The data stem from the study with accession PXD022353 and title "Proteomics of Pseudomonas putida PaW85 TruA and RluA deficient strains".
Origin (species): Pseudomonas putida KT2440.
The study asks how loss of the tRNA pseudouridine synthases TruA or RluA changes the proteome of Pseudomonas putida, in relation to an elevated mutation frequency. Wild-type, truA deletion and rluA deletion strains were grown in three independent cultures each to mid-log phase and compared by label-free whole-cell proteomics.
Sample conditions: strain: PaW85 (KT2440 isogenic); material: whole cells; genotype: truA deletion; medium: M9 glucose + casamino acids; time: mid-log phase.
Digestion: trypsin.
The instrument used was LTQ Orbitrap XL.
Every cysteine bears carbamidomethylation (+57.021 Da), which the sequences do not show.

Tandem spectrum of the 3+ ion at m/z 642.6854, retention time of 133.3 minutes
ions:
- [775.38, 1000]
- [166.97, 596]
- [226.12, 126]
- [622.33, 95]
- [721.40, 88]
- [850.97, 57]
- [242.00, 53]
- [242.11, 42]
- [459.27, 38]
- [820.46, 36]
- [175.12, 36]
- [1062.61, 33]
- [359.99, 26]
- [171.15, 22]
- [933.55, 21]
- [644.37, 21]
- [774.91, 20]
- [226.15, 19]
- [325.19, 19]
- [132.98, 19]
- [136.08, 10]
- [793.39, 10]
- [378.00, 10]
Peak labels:
m/z 226.12: b2
m/z 622.33: y6
m/z 721.40: y7
m/z 850.97: y16++
m/z 459.27: y5
m/z 820.46: y8
m/z 175.12: y1
m/z 933.55: y9
m/z 644.37: y12++
m/z 325.19: b3
m/z 136.08: Imm-Y
Possible peptides:
#1 PQVAENPKELVVYGGIGR: 0.99
Molecular formula: C86H140N24O26
Calculated mass: 1925.0371 Da
Error: -1.4 ppm
Matched intensity: 23%
Cleavages seen: 9 of 17
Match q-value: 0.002
Protein's organism: Pseudomonas putida
Precursor neutral mass: 1925.034 Da